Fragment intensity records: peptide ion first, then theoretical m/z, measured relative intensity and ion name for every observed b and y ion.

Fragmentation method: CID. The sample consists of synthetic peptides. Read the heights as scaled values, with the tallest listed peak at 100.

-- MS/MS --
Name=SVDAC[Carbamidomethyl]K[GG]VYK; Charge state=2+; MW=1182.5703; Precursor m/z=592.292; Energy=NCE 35
|m/e|I(rel)|label|
|-----|-----|-----|
|1037.472|31.0|b8|
|997.477|50.0|y7|
|882.450|33.0|y6|
|874.409|31.0|b7|
|811.413|34.0|y5|
|775.340|8.0|b6|
|651.382|16.0|y4|
|548.776|16.0|y8^2|
|533.202|6.0|b5|
|519.240|8.0|b8^2|
|499.242|100.0|y7^2|
|441.729|11.0|y6^2|
|437.708|11.0|b7^2|
|409.245|11.0|y3|
|406.210|5.0|y5^2|
|388.174|1.0|b6^2|
|373.172|8.0|b4|
|326.195|1.0|y4^2|
|310.176|22.0|y2|
|302.135|22.0|b3|
|187.108|8.0|b2|

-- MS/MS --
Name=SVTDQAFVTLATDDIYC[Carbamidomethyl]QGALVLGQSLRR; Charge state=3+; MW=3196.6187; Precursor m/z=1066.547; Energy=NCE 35
|m/e|I(rel)|label|
|-----|-----|-----|
|1506.266|8.0|y27^2|
|1455.743|6.0|y26^2|
|1398.229|7.0|y25^2|
|1349.658|2.0|b13|
|1334.200|25.0|y24^2|
|1298.681|64.0|y23^2|
|1234.631|2.0|b12|
|1225.147|55.0|y22^2|
|1175.613|100.0|y21^2|
|1133.584|4.0|b11|
|1125.089|38.0|y20^2|
|1033.028|59.0|y18^2|
|982.505|28.0|y17^2|
|949.463|3.0|b9|
|928.569|2.0|y8|
|924.991|22.0|y16^2|
|867.478|19.0|y15^2|
|848.415|5.0|b8|
|810.936|8.0|y14^2|
|749.346|3.0|b7|
|729.404|4.0|y13^2|
|649.389|1.0|y12^2|
|602.278|3.0|b6|
|585.359|4.0|y11^2|
|531.336|1.0|y4|
|415.254|1.0|y7^2|

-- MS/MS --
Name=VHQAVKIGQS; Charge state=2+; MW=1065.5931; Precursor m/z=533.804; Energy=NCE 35
|m/e|I(rel)|label|
|-----|-----|-----|
|833.499|2.0|b8|
|830.473|97.0|y8|
|776.478|10.0|b7|
|702.414|53.0|y7|
|663.394|6.0|b6|
|631.377|24.0|y6|
|484.270|47.0|y9^2|
|481.283|36.0|b9^2|
|436.230|15.0|b4|
|417.253|1.0|b8^2|
|404.214|10.0|y4|
|365.193|45.0|b3|
|291.130|3.0|y3|
|266.658|1.0|y5^2|
|237.135|100.0|b2|
|234.108|2.0|y2|

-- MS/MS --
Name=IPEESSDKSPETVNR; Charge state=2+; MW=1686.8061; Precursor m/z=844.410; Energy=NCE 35
|m/e|I(rel)|label|
|-----|-----|-----|
|1574.729|1.0|y14|
|1513.702|6.0|b14|
|1477.677|14.0|y13|
|1399.659|8.0|b13|
|1348.634|6.0|y12|
|1300.590|4.0|b12|
|1219.591|25.0|y11|
|1199.543|10.0|b11|
|1132.559|15.0|y10|
|1045.527|26.0|y9|
|973.447|18.0|b9|
|930.500|84.0|y8|
|886.415|41.0|b8|
|802.405|77.0|y7|
|787.868|100.0|y14^2|
|758.320|54.0|b7|
|757.354|10.0|b14^2|
|739.342|38.0|y13^2|
|715.373|83.0|y6|
|674.821|22.0|y12^2|
|643.293|5.0|b6|
|618.321|3.0|y5|
|610.299|4.0|y11^2|
|566.783|4.0|y10^2|
|556.261|7.0|b5|
|489.278|20.0|y4|
|469.229|15.0|b4|
|443.711|6.0|b8^2|
|401.706|1.0|y7^2|
|388.230|3.0|y3|
|340.187|2.0|b3|
|289.162|4.0|y2|

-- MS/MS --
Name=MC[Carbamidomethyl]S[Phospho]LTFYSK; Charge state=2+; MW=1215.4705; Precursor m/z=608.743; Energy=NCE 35
|m/e|I(rel)|label|
|-----|-----|-----|
|1085.437|12.0|y8|
|1070.372|1.0|b8|
|983.340|3.0|b7|
|925.407|47.0|y7|
|820.277|5.0|b6|
|758.408|27.0|y6|
|673.208|5.0|b5|
|645.324|59.0|y5|
|572.161|9.0|b4|
|544.277|60.0|y4|
|543.222|35.0|y8^2|
|463.207|3.0|y7^2|
|459.077|13.0|b3|
|397.208|100.0|y3|
|323.166|2.0|y5^2|
|292.078|40.0|b2|
|272.642|5.0|y4^2|
|234.145|15.0|y2|

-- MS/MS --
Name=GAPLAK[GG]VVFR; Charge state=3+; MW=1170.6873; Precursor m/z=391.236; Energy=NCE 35
|m/e|I(rel)|label|
|-----|-----|-----|
|751.446|1.2|b7|
|652.378|1.2|b6|
|522.322|100.0|y8^2|
|520.324|8.2|y4|
|473.795|7.1|y7^2|
|425.761|11.8|b8^2|
|421.256|20.0|y3|
|417.253|8.2|y6^2|
|410.240|7.1|b5|
|381.735|14.1|y5^2|
|376.227|22.3|b7^2|
|339.203|2.4|b4|
|326.692|5.9|b6^2|
|322.187|14.1|y2|
|260.666|2.4|y4^2|
|226.119|2.4|b3|
|211.132|3.5|y3^2|
|175.119|3.5|y1|
|129.066|8.2|b2|

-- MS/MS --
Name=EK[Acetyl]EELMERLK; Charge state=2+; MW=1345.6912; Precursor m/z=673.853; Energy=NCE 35
|m/e|I(rel)|label|
|-----|-----|-----|
|1217.656|4.0|y9|
|1200.593|48.0|b9|
|1087.509|21.0|b8|
|1047.550|100.0|y8|
|931.408|13.0|b7|
|918.508|83.0|y7|
|802.365|8.0|b6|
|789.465|86.0|y6|
|676.381|9.0|y5|
|609.332|77.0|y9^2|
|600.800|16.0|b9^2|
|558.241|13.0|b4|
|545.341|71.0|y4|
|544.258|19.0|b8^2|
|524.279|23.0|y8^2|
|466.207|10.0|b7^2|
|459.758|8.0|y7^2|
|429.198|26.0|b3|
|416.298|64.0|y3|
|395.236|8.0|y6^2|
|338.694|5.0|y5^2|
|336.166|3.0|b5^2|
|300.155|21.0|b2|
|260.197|17.0|y2|

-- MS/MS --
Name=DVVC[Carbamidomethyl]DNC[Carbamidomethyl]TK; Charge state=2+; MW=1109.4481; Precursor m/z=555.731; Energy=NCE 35
|m/e|I(rel)|label|
|-----|-----|-----|
|964.350|4.0|b8|
|896.360|35.0|y7|
|863.302|2.0|b7|
|797.292|65.0|y6|
|703.272|1.0|b6|
|637.261|16.0|y5|
|589.229|2.0|b5|
|522.234|5.0|y4|
|498.218|1.0|y8^2|
|474.202|6.0|b4|
|448.684|100.0|y7^2|
|408.191|2.0|y3|
|399.149|2.0|y6^2|
|314.171|12.0|b3|
|248.160|2.0|y2|
|215.103|17.0|b2|

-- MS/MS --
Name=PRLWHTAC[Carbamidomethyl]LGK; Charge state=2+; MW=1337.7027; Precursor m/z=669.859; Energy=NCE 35
|m/e|I(rel)|label|
|-----|-----|-----|
|1192.604|25.0|b10|
|1135.583|54.5|b9|
|1085.556|29.5|y9|
|1022.499|15.9|b8|
|972.472|13.6|y8|
|862.468|72.7|b7|
|791.431|27.3|b6|
|786.393|52.3|y7|
|690.383|70.5|b5|
|649.334|63.6|y6|
|621.332|18.2|y10^2|
|596.806|97.7|b10^2|
|568.295|61.4|b9^2|
|553.325|56.8|b4|
|548.286|45.5|y5|
|543.282|6.8|y9^2|
|511.753|100.0|b8^2|
|486.740|6.8|y8^2|
|477.249|50.0|y4|
|431.738|15.9|b7^2|
|396.219|9.1|b6^2|
|393.700|4.5|y7^2|
|367.245|13.6|b3|
|345.695|4.5|b5^2|
|325.171|2.3|y6^2|
|317.218|22.7|y3|
|274.647|9.1|y5^2|
|254.161|20.5|b2|
|204.134|11.4|y2|

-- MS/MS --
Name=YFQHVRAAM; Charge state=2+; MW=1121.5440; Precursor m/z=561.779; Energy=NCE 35
|m/e|I(rel)|label|
|-----|-----|-----|
|973.500|3.0|b8|
|959.488|2.0|y8|
|902.463|7.0|b7|
|831.426|6.0|b6|
|812.420|31.0|y7|
|684.361|62.0|y6|
|675.325|22.0|b5|
|576.257|9.0|b4|
|547.302|39.0|y5|
|487.254|100.0|b8^2|
|480.248|22.0|y8^2|
|451.735|32.0|b7^2|
|448.234|34.0|y4|
|439.198|9.0|b3|
|416.217|16.0|b6^2|
|406.713|8.0|y7^2|
|342.684|6.0|y6^2|
|311.139|9.0|b2|
|292.133|2.0|y3|
|288.632|6.0|b4^2|
|274.155|2.0|y5^2|
|221.095|5.0|y2|